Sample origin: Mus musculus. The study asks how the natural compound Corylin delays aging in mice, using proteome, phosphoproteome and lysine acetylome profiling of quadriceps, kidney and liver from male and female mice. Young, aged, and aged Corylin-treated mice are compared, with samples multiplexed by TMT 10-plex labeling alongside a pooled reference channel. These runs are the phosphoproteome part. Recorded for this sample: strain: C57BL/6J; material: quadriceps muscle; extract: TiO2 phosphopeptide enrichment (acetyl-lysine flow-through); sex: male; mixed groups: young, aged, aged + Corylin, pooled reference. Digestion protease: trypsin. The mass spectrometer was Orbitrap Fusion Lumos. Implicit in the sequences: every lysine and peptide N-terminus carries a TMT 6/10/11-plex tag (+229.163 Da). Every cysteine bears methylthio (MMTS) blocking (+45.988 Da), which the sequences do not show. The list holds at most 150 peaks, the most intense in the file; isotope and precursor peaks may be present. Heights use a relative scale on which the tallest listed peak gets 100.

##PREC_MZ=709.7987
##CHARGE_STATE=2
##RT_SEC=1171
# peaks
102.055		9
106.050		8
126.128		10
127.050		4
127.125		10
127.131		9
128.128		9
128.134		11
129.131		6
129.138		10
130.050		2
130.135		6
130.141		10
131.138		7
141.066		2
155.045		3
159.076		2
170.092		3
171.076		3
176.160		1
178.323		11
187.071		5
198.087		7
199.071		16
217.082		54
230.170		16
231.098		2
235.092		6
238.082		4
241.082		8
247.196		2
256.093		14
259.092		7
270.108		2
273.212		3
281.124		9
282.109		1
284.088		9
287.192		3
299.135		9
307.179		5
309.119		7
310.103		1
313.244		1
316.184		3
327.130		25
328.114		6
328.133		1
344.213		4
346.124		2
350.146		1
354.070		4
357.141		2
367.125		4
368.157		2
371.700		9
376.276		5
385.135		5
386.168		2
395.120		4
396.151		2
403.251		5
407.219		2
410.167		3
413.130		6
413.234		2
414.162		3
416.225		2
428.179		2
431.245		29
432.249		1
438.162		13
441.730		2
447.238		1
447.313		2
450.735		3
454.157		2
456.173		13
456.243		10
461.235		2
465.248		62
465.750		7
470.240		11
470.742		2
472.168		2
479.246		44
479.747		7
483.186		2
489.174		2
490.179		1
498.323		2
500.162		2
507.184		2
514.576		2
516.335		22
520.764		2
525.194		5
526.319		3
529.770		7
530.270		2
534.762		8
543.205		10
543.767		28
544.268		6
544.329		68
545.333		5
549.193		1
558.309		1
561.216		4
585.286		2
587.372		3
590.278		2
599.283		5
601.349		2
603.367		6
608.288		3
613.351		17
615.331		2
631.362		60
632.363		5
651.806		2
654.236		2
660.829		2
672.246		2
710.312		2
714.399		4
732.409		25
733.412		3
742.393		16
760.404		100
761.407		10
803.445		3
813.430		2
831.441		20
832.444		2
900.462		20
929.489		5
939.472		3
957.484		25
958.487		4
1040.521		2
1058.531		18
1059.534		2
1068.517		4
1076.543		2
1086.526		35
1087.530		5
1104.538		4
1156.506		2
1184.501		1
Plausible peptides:
1. GGSISEAS[+79.9663]GEES (confidence 0.99)
Mods: phosphorylation on S8; Calculated mass: 1417.5813 Da; Matched intensity: 57%; Cleavages seen: 9 of 11; From protein: Junctional sarcoplasmic reticulum protein 1 (Jsrp1, Q3MI48); Protein positions: 221-232; Species: Mus musculus; Measured neutral mass: 1417.583 Da
Peak identities:
m/z 106.050: y1
m/z 235.092: y2
m/z 287.192: b1
m/z 344.213: b2
m/z 431.245: b3
m/z 544.329: b4
m/z 631.362: b5
m/z 760.404: b6
m/z 831.441: b7
m/z 1184.501: b10
m/z 217.082: y2-H2O
m/z 346.124: y3-H2O
m/z 561.216: y6-H3PO4
m/z 413.234: b3-H2O
m/z 526.319: b4-H2O
m/z 613.351: b5-H2O
m/z 742.393: b6-H2O
m/z 813.430: b7-H2O
m/z 900.462: b8-H3PO4
m/z 957.484: b9-H3PO4
m/z 1086.526: b10-H3PO4
m/z 403.251: a3
m/z 516.335: a4
m/z 603.367: a5
m/z 732.409: a6
m/z 803.445: a7
m/z 1156.506: a10
m/z 159.076: GE-CO internal
m/z 187.071: GE internal
m/z 231.098: EE-CO internal
m/z 241.082: EE-H2O internal
m/z 259.092: EE internal
m/z 354.070: S[+79.9663]GE internal
m/z 102.055: imm. E
m/z 230.170: intact tag
m/z 126.128: reporter
m/z 127.125: reporter
m/z 127.131: reporter
m/z 128.128: reporter
m/z 128.134: reporter
m/z 129.131: reporter
m/z 129.138: reporter
m/z 130.135: reporter
m/z 130.141: reporter
m/z 131.138: reporter
m/z 432.249: b3+i
m/z 545.333: b4+i
m/z 632.363: b5+i
m/z 733.412: a6+i
m/z 761.407: b6+i
m/z 832.444: b7+i
m/z 958.487: b9-H3PO4+i
m/z 1087.530: b10-H3PO4+i